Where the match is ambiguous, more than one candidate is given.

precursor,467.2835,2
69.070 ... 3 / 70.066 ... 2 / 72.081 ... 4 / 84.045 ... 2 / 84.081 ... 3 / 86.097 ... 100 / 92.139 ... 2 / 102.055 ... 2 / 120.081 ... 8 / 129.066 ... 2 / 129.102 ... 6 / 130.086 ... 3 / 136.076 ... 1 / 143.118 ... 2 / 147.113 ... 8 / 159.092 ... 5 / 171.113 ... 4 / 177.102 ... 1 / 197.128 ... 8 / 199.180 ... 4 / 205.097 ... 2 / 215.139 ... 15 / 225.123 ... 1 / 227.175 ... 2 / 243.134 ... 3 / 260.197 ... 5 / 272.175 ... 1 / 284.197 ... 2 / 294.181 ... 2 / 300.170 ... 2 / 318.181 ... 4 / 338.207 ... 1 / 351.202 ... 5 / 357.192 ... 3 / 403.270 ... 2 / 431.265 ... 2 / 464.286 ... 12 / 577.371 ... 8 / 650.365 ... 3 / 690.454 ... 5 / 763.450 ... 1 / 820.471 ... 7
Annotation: 84.081 -> K-NH3 immonium | 86.097 -> L/I immonium | 120.081 -> F immonium | 129.102 -> y1-H2O+ | 130.086 -> y1-NH3+ | 143.118 -> a2+ | 147.113 -> y1+ | 159.092 -> W immonium | 171.113 -> b2+ | 177.102 -> internal-GF-CO | 205.097 -> internal-GF | 272.175 -> internal-LW-CO | 284.197 -> b3+ | 294.181 -> y2+ | 300.170 -> internal-LW | 318.181 -> internal-IGF | 351.202 -> y3+ | 357.192 -> internal-GLW | 464.286 -> y4+ | 650.365 -> y5+ | 763.450 -> y6+ | 820.471 -> y7+
Putative peptide: IGLWIGFK
Confidence: very high, 99%
Modifications: none; Formula: C48H72N10O9; Theoretical neutral mass: 932.5484 Da; Explained intensity: 72%; Bond coverage: 7 of 7; Protein match: Iron-containing alcohol dehydrogenase (Cthe_0394, A3DCF3); Location: 336-343; Taxon: Acetivibrio thermocellus; Observed mass: 932.552 Da; Stretches of unproven order: none

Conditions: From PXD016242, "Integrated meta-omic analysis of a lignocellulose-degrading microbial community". Experimental condition: organism: SEM1b microbial consortium (Ruminiclostridium thermocellum, Coprothermobacter proteolyticus, Methanothermobacter thermautotrophicus and others); material: cells from culture; medium: spruce cellulose medium; time: 23 h. Digestion protease: trypsin. Setup: Q Exactive, HCD.